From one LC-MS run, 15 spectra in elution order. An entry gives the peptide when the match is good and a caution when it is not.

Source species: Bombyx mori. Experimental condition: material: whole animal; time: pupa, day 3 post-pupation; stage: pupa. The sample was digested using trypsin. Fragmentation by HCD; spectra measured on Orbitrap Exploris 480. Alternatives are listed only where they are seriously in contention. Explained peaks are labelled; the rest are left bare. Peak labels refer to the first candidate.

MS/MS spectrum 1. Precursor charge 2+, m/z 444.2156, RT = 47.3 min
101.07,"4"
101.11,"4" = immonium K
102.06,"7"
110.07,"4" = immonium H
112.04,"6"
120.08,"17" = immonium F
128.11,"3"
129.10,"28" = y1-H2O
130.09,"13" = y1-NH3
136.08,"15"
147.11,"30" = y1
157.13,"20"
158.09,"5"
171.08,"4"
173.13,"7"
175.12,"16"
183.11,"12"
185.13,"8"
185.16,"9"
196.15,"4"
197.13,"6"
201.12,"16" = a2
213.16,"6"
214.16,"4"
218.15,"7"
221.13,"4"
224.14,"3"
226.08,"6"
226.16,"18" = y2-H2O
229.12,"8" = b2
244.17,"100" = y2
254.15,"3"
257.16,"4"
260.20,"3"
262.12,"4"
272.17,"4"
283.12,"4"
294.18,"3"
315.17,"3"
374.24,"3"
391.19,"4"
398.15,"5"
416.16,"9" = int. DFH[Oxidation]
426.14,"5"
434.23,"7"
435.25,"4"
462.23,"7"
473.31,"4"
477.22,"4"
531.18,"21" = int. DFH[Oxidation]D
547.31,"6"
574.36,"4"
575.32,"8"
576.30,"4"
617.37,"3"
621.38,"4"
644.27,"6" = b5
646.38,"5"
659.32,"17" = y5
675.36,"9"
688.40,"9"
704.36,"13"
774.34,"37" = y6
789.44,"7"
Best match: IDFH[Oxidation]DPK
Confidence: uncertain
Not ruled out: -
Measured neutral mass: 886.417 Da

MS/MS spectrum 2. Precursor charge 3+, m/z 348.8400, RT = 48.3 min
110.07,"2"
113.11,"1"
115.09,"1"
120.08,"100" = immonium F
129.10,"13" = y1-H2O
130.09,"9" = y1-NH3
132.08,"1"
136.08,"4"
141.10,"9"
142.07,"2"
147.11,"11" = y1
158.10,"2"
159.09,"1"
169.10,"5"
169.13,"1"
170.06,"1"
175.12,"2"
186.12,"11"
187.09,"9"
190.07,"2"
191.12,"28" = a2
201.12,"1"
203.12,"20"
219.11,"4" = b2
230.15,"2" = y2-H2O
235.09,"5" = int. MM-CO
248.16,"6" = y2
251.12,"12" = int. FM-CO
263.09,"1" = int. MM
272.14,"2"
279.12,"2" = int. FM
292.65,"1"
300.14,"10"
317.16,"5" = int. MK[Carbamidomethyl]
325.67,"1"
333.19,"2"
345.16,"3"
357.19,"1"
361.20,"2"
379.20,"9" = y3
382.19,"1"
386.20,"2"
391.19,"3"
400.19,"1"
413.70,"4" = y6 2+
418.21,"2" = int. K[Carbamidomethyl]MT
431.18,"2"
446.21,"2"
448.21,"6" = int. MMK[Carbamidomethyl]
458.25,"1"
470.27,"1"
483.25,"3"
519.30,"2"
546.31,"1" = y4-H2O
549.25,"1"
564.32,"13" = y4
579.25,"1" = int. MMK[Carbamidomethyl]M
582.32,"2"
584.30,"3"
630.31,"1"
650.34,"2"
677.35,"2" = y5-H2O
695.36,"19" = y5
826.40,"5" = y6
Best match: AFMMK[Carbamidomethyl]MTK
Confidence: favoured
Not ruled out: -
Measured neutral mass: 1043.498 Da

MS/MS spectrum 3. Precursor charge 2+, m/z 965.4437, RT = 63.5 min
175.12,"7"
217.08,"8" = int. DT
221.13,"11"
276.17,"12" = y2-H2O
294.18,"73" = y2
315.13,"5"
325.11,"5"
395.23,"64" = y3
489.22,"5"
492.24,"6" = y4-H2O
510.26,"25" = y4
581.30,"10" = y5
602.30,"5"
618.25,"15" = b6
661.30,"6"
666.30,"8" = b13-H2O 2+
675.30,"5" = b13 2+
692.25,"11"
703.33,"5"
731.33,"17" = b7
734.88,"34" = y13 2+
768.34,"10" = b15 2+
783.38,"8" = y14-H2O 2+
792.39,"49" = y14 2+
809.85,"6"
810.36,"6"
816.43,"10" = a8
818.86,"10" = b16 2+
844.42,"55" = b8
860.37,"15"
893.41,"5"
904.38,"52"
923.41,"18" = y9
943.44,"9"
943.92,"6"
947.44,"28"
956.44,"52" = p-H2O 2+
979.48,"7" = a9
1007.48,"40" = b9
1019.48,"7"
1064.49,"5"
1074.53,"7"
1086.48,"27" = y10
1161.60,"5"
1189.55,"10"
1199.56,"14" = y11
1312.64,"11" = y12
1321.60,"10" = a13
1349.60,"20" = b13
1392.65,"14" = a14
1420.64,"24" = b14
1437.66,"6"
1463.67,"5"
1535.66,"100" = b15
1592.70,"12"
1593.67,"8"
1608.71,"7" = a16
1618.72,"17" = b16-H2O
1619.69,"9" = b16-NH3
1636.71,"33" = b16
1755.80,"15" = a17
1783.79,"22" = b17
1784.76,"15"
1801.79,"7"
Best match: GSSDDRIIYGD[Dehydrated]STADTFK
Confidence: uncertain
Not ruled out: GSSDDRIIYGDST[Dehydrated]ADTFK, outside chance; GSSDDRIIYGDS[Dehydrated]TADTFK, outside chance
The fragments leave the site open.
Measured neutral mass: 1928.873 Da

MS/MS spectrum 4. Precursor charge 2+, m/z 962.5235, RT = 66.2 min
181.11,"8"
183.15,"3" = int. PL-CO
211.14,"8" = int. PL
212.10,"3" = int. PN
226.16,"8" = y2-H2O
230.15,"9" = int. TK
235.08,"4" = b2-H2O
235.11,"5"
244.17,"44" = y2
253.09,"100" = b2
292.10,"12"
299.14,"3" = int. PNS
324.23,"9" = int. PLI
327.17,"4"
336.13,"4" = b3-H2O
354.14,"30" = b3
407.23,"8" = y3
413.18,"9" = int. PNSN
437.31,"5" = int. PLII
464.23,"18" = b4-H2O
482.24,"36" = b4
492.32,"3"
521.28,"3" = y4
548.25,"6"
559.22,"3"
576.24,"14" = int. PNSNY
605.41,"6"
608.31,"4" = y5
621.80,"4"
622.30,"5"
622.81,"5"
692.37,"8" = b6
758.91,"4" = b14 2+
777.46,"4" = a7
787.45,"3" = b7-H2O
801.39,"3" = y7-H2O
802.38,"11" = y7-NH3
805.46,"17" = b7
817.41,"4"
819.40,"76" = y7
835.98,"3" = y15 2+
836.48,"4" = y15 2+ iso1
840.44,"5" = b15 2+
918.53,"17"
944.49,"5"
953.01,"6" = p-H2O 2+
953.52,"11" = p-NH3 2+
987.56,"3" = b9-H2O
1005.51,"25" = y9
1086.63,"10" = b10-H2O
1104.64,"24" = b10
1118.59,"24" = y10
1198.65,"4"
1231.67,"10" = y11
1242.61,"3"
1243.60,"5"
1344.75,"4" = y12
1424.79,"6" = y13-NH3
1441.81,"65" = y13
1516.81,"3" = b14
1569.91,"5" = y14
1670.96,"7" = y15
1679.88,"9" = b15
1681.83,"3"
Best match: HDTKPLIISVPNSNYPK isolated at M+1
Confidence: secure
Not ruled out: -
Bond coverage: 12 of 16
Measured neutral mass: 1923.032 Da (M+1 peak)

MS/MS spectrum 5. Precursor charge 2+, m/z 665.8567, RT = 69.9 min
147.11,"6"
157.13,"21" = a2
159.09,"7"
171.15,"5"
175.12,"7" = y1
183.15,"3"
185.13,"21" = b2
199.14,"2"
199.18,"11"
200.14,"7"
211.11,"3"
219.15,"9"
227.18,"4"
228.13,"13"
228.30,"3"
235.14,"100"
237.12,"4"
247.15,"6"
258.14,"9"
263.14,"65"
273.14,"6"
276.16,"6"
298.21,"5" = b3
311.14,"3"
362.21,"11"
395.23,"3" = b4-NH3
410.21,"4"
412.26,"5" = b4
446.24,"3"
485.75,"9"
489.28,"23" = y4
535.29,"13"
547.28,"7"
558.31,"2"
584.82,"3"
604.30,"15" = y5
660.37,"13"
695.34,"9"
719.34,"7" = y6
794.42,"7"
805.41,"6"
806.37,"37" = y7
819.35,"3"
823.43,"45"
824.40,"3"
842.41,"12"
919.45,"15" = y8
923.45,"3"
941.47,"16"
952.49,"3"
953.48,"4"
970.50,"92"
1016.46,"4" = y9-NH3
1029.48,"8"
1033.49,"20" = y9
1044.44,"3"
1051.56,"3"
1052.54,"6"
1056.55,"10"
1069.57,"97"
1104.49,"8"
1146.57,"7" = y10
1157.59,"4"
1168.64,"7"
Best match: AIINISDN[Deamidated]TNVR
Confidence: probable
Not ruled out: -
Precursor error: +7.5 ppm
Bond coverage: 8 of 11
Measured neutral mass: 1329.699 Da

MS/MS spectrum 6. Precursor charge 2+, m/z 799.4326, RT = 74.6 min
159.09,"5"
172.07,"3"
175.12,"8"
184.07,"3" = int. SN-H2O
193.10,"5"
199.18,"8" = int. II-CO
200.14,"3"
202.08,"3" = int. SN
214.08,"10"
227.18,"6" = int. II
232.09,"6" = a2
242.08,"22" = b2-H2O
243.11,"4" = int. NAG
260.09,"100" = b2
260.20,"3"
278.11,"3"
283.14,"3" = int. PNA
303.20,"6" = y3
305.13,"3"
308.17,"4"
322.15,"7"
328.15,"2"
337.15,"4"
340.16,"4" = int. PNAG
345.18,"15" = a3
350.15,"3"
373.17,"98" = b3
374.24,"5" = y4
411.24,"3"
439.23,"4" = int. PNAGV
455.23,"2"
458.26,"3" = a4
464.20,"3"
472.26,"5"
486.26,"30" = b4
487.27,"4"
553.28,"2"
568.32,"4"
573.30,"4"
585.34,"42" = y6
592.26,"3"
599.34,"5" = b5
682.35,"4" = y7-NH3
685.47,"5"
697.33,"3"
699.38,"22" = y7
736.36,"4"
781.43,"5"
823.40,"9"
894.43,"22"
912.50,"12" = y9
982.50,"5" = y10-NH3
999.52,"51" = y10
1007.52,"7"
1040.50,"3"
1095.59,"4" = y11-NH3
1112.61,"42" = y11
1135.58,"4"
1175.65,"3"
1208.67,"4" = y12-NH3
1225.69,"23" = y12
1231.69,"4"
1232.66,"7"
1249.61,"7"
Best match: [Carbamidomethyl]-SDIIISNVNPNAGVK
Confidence: favoured
Not ruled out: -
Measured neutral mass: 1596.851 Da

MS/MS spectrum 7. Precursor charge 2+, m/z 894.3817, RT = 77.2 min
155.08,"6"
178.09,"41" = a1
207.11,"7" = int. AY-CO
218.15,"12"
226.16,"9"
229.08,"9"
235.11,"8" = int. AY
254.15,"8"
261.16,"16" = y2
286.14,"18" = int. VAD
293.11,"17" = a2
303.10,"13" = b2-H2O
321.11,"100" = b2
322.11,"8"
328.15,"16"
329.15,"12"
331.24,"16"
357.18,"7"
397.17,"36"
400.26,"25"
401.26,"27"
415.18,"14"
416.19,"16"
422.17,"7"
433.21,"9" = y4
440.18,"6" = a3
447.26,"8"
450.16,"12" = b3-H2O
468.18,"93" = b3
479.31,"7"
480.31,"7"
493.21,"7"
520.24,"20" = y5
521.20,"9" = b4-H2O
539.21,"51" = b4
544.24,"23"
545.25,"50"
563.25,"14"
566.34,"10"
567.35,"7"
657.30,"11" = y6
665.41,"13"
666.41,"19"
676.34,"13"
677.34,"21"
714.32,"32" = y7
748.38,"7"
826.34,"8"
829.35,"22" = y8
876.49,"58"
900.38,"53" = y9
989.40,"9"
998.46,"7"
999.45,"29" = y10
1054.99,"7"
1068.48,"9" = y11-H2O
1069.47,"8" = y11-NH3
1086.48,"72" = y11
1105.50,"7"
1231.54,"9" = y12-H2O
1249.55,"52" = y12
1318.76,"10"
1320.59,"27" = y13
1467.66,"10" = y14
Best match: [Acetyl]-YDFAYSVADGHSGDNK
Confidence: probable
Not ruled out: -
Precursor error: +3.0 ppm
Bond coverage: 12 of 15
Measured neutral mass: 1786.749 Da

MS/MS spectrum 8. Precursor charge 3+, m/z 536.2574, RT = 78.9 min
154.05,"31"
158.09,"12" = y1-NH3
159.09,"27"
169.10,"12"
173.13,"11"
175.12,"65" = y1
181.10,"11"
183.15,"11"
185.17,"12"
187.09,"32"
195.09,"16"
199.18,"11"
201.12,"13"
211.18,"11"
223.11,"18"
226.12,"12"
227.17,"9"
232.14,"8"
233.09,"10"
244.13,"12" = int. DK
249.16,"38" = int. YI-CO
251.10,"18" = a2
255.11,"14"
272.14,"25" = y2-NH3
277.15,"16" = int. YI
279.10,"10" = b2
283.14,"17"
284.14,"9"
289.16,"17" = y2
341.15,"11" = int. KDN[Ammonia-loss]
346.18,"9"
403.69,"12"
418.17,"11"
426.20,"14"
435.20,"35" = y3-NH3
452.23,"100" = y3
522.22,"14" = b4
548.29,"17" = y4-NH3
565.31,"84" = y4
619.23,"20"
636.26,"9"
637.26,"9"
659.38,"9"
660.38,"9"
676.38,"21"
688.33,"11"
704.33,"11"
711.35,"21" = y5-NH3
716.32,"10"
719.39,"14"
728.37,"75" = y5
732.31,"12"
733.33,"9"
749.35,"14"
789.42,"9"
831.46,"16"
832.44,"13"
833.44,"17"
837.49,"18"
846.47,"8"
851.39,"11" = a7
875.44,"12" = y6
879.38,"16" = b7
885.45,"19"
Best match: YDKDN[Ammonia-loss]LFYIYNR
Confidence: favoured
Not ruled out: -
Measured neutral mass: 1605.750 Da

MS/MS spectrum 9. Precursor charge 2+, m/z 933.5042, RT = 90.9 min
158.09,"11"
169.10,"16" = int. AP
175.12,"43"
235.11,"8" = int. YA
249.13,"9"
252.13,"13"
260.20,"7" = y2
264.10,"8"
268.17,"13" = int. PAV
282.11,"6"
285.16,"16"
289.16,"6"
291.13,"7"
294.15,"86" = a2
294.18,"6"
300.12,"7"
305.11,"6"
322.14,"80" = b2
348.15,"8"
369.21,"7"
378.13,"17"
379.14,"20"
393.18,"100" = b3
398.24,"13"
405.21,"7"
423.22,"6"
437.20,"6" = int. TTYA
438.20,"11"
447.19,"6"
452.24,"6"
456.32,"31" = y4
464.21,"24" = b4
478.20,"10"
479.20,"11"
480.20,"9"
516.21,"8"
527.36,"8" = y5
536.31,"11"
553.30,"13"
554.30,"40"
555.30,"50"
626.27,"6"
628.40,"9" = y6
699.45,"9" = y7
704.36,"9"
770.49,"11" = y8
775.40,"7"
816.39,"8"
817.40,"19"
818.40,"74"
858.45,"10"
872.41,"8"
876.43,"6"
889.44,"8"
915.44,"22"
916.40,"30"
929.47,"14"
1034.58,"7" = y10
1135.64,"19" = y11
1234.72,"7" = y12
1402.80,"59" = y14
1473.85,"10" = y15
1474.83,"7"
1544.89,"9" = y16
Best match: [Carbamidomethyl]-TYAAPAVTTYAATAPVLK
Confidence: favoured
Not ruled out: -
Measured neutral mass: 1864.994 Da

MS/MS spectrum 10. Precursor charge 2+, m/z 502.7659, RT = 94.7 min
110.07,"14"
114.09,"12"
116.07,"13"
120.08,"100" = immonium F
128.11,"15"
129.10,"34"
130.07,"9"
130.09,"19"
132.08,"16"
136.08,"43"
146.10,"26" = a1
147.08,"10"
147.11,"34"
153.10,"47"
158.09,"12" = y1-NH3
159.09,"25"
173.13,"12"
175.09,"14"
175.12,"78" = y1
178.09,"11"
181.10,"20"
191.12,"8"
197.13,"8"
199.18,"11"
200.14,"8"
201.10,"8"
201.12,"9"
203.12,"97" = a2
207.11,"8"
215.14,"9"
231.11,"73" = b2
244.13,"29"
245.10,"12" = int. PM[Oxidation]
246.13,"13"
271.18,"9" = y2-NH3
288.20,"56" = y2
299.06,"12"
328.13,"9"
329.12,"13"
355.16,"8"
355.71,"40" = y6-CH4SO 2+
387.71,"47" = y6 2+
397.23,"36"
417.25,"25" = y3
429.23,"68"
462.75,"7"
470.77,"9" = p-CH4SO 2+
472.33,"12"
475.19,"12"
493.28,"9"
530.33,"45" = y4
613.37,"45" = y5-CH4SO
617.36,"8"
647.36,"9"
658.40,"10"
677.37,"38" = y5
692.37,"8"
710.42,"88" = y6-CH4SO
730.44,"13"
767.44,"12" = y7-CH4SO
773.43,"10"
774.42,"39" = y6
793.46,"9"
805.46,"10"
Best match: [Delta:H(2)C(2)]-FGPM[Oxidation]IEIR
Confidence: favoured
Not ruled out: -
Measured neutral mass: 1003.517 Da

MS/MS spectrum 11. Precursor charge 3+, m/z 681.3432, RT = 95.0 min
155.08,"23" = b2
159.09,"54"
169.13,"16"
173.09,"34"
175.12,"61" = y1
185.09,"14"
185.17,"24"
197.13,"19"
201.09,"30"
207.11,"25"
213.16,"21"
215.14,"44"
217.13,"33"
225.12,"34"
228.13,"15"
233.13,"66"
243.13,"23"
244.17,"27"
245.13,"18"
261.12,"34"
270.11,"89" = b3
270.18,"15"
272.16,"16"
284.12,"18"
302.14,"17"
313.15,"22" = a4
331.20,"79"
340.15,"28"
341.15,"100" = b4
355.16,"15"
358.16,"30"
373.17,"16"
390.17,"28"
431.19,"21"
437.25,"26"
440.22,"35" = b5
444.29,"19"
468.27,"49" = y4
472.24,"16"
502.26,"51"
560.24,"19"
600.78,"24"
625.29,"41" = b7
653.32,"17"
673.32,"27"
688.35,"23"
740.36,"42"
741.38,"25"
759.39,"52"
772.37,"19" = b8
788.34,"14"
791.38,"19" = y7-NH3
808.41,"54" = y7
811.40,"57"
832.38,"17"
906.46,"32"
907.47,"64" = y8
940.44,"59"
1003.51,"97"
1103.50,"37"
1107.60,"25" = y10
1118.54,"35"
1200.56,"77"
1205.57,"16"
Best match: [Delta:H(2)C(2)]-AGDAVQGFYSLVQPDGVHR
Confidence: probable
Not ruled out: -
Precursor error: +3.0 ppm
Bond coverage: 11 of 18
Measured neutral mass: 2041.008 Da

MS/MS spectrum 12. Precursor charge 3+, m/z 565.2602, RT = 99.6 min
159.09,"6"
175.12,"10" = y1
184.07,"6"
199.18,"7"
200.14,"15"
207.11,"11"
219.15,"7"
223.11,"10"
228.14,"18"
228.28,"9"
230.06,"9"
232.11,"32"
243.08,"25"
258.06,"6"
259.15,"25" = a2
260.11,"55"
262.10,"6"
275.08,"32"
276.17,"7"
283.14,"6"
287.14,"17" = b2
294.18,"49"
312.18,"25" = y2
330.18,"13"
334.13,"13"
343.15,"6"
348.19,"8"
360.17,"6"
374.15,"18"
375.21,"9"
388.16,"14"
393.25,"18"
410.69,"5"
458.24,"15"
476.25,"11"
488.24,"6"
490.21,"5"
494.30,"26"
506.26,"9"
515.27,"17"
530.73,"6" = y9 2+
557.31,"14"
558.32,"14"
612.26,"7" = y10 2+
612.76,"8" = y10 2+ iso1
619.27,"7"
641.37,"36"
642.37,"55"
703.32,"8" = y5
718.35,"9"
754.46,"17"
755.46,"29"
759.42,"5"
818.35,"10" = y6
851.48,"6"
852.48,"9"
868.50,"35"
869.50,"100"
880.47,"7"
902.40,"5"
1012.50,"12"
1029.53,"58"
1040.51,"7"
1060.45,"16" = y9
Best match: [Acetyl]-MLLAYGGQDFEDHR
Confidence: outside chance
Not ruled out: -
Measured neutral mass: 1692.759 Da

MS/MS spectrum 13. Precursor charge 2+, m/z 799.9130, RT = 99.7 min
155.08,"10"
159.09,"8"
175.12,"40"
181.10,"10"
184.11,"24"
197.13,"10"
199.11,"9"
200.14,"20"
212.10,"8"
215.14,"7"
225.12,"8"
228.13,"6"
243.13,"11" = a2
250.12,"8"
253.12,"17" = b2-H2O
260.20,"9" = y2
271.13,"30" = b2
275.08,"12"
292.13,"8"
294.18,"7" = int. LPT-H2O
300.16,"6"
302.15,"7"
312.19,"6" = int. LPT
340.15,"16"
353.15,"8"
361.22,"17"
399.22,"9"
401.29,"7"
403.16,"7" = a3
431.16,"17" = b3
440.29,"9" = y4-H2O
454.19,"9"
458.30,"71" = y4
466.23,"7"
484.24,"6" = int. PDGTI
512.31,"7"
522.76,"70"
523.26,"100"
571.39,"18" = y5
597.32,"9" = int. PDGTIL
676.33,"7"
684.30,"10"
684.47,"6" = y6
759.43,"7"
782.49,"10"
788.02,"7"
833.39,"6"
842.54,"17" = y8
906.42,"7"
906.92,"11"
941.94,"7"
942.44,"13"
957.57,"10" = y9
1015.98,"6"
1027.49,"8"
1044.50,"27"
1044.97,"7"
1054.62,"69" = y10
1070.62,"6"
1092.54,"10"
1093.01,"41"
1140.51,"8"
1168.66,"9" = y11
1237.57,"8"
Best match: [Acetyl]-IDC[Carbamidomethyl]NPDGTILPTIK
Confidence: probable
Not ruled out: -
Precursor error: +5.8 ppm
Bond coverage: 9 of 13
Measured neutral mass: 1597.811 Da

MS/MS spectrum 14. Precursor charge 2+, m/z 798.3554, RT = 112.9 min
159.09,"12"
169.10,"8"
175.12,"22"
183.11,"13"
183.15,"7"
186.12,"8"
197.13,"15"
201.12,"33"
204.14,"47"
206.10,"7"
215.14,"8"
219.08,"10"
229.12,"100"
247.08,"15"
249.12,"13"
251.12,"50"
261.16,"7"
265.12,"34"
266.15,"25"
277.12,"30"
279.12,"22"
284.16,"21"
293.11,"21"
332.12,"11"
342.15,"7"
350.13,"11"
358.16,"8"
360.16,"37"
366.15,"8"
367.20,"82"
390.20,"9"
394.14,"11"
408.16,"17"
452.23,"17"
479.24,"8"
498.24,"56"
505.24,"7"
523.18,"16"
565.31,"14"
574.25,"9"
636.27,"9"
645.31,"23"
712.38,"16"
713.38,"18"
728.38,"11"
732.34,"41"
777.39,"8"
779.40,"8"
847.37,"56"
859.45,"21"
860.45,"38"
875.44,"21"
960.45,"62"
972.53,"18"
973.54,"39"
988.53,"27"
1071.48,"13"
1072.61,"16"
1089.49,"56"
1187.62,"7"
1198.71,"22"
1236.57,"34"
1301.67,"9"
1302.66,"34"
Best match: unidentified
Measured neutral mass: 1594.696 Da

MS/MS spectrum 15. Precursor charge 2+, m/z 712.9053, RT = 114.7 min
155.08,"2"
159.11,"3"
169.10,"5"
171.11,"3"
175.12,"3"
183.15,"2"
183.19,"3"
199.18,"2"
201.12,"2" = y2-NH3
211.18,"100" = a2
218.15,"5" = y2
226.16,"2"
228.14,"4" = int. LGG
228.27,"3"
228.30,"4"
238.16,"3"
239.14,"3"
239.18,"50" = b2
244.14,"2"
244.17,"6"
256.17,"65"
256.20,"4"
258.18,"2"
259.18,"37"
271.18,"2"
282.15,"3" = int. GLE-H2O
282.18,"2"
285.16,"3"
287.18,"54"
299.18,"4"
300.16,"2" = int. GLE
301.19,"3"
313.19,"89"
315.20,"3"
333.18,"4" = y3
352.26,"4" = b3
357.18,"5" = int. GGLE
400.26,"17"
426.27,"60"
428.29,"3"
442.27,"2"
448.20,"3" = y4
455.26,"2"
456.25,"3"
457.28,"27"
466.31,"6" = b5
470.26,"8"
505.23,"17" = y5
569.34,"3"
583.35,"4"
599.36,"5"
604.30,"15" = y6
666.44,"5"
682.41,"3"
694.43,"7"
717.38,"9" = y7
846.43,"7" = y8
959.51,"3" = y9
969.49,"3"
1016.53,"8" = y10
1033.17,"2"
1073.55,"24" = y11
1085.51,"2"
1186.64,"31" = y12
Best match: [Delta:H(2)C(2)]-LVLGGLEIVGDDAK
Confidence: probable
Not ruled out: -
Precursor error: +2.7 ppm
Bond coverage: 11 of 13
Measured neutral mass: 1423.796 Da